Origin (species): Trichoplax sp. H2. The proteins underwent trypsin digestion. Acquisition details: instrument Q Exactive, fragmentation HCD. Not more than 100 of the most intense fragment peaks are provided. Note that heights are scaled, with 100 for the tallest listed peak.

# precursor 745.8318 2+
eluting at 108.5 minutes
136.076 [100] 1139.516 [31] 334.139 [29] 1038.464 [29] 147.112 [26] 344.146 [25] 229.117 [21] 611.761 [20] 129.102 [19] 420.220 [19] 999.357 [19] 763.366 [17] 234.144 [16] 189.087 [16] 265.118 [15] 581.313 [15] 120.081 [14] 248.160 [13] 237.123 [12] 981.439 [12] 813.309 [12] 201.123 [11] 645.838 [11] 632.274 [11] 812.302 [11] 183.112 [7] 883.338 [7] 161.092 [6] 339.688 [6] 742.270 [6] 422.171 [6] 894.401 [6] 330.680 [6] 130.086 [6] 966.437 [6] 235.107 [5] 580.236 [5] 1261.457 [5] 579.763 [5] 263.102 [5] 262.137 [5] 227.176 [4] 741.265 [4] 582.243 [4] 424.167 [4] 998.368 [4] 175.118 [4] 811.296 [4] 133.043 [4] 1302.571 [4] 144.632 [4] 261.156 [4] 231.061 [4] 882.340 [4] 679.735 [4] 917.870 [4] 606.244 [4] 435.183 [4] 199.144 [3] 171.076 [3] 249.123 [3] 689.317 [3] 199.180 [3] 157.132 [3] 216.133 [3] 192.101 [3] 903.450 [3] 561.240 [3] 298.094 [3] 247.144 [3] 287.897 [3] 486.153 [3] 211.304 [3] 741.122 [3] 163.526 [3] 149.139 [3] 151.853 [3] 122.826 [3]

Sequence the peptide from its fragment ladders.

Precursor m/z = 745.8318, charge = 2+, neutral mass = 1489.649 Da.

From the C-terminus, the y series, with water plus one proton (19.018) as its origin:
y1 147.112: +128.094 = K
y2 234.144: +87.032 = S
y3 420.220: +186.076 = W
y? 763.366: +343.146 = a gap that this step does not resolve
y? 894.401: +131.035 = M
y? 981.439: +87.038 = S
y? 1038.464: +57.025 = G
y? 1139.516: +101.052 = T
y? 1302.571: +163.055 = Y
The gap from the last y ion to the whole peptide (MH+) is 188.09, which corresponds to a gap consistent with S + T

What the steps support is <188.09>YTGSM<343.146>WSK; they leave the rest open.

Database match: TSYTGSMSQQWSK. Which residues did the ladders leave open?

188.09: TS, 188.080 by calculation
343.146: SQQ, 343.149 by calculation
Whole peptide: calculated 1489.651 Da, measured 1489.649.

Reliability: near certain
Peak labels: 129.102 = y1-H2O | 130.086 = y1-NH3 | 136.076 = immonium Y | 147.112 = y1 | 161.092 = a2 | 171.076 = b2-H2O | 189.087 = b2 | 216.133 = y2-H2O | 234.144 = y2 | 237.123 = internal YT-CO | 265.118 = internal YT | 334.139 = b3-H2O | 420.220 = y3 | 435.183 = b4-H2O | 763.366 = y6 | 894.401 = y7 | 981.439 = y8 | 1038.464 = y9 | 1139.516 = y10 | 1302.571 = y11
Probably co-isolated: IDDFDAAC[Carbamidomethyl]SAC[Carbamidomethyl]DK/2 at m/z 744.29, with 229.117 = b2 | 262.137 = y2 | 344.146 = b3 | 422.171 = y3 | 580.236 = y5 | 882.340 = y8